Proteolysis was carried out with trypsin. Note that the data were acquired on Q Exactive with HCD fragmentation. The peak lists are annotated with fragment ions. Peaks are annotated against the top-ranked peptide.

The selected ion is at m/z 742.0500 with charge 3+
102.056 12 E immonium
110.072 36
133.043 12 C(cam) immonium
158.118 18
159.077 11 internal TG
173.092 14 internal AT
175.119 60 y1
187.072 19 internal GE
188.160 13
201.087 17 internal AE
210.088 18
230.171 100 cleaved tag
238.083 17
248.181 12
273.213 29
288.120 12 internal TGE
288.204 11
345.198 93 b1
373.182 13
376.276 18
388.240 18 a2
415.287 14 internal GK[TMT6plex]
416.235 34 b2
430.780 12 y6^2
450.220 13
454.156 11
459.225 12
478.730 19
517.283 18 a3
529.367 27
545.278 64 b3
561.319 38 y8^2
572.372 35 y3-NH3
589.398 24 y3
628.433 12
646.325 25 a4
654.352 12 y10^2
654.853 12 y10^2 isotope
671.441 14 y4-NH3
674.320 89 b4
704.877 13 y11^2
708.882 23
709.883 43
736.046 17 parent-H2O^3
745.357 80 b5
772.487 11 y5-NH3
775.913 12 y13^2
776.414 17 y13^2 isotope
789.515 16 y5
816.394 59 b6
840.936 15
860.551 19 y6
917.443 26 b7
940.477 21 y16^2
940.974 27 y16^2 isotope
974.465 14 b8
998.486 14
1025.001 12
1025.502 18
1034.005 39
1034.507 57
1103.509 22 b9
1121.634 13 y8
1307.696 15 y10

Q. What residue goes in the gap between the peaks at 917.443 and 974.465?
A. The gap is 57.022, which matches glycine (G), residue mass 57.021.

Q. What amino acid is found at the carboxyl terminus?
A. Arginine, i.e. R.

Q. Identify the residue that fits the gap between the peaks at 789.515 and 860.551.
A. Measured gap 71.036 versus residue mass 71.037: a match to alanine (A).

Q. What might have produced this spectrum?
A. [TMT6plex]-DAEEAATGEC[Carbamidomethyl]TATVGK[TMT6plex]R
Assignment confidence: 0.99

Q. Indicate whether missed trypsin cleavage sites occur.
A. Cleavage was missed after K16, for a total of 1.

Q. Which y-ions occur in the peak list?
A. y1, y3, y5, y6, y8, y10, y11, y13 and y16.